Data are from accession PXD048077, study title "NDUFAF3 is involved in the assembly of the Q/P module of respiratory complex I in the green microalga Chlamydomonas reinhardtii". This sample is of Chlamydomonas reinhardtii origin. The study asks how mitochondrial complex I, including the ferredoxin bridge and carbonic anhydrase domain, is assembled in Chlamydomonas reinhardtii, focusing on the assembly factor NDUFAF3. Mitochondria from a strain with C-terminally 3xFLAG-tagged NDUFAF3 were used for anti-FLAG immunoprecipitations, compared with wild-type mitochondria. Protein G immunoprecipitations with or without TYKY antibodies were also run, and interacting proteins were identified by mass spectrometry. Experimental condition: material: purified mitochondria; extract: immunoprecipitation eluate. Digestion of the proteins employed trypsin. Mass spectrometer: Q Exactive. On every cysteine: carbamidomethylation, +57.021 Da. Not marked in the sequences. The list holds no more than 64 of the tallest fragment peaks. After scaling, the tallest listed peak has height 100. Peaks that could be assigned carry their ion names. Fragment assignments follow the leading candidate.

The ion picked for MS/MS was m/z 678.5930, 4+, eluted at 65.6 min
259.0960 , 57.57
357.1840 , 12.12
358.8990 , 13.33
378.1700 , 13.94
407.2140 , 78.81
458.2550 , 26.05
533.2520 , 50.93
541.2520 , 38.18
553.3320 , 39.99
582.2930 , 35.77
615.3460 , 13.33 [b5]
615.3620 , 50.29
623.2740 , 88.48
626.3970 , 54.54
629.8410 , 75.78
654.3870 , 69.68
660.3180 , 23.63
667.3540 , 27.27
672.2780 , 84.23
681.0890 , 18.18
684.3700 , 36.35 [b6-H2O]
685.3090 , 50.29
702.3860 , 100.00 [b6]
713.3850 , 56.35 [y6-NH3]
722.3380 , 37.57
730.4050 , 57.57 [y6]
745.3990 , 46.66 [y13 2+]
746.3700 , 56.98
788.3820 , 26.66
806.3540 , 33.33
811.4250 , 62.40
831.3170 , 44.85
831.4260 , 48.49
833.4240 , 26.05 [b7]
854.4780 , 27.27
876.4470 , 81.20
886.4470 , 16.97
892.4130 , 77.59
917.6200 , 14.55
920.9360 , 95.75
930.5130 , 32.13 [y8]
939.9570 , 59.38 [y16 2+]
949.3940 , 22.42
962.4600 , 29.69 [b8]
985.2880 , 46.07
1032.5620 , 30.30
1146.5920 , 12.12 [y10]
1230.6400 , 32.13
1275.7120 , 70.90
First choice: MKELLSMEEMNTKDTSLDQLLNK, probable
Mods: none
Calculated mass: 2710.3227 Da
Precursor error: +7.4 ppm
Matched intensity: 21%
Bonds covered: 8 of 22
Protein's organism: Chlamydomonas reinhardtii
Measured neutral mass: 2710.343 Da
Residues the ladder does not order: M1-L5, E9-M10, N11-K13, D14-T15, S16-L17, D18-K23